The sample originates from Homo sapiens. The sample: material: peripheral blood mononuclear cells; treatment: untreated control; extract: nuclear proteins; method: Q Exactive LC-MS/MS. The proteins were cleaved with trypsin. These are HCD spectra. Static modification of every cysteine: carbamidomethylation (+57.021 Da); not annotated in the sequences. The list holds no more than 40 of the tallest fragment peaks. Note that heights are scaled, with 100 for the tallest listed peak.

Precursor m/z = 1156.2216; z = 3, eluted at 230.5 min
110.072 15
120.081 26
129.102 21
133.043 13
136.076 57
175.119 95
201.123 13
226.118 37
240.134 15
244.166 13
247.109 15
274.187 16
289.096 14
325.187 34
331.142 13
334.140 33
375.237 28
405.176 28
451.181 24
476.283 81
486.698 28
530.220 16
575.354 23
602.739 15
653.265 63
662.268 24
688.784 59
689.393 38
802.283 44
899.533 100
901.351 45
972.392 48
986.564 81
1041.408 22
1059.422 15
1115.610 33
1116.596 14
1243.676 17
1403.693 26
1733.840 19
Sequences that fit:
* HM(ox)EDCIVASYTALLLGCLCQESPINVTTVR | 0.99
Mods: oxidation on M2; Formula: C146H240N40O49S4; Precursor error: +0.8 ppm; Bond coverage: 17 of 29; Protein match: Wings apart-like protein homolog (WAPL, Q7Z5K2); Observed mass: 3465.643 Da
Marked peaks:
899.533 → y8
175.119 → y1
986.564 → y9
476.283 → y4
653.265 → b11-H2O^2
688.784 → b12-H2O^2
136.076 → immonium Y
972.392 → b8
901.351 → b7
802.283 → b6
689.393 → y6
325.187 → int. PIN
1115.610 → y10
486.698 → b8^2
375.237 → y3
1403.693 → y12
451.181 → b7^2
662.268 → b11^2
575.354 → y5
1041.408 → b9-H2O
1733.840 → b15
1243.676 → y11
274.187 → y2
530.220 → b9^2
1059.422 → b9
602.739 → b10-H2O^2
110.072 → immonium H
289.096 → int. CQ
201.123 → int. VT
331.142 → int. LGC
133.043 → immonium C(cam)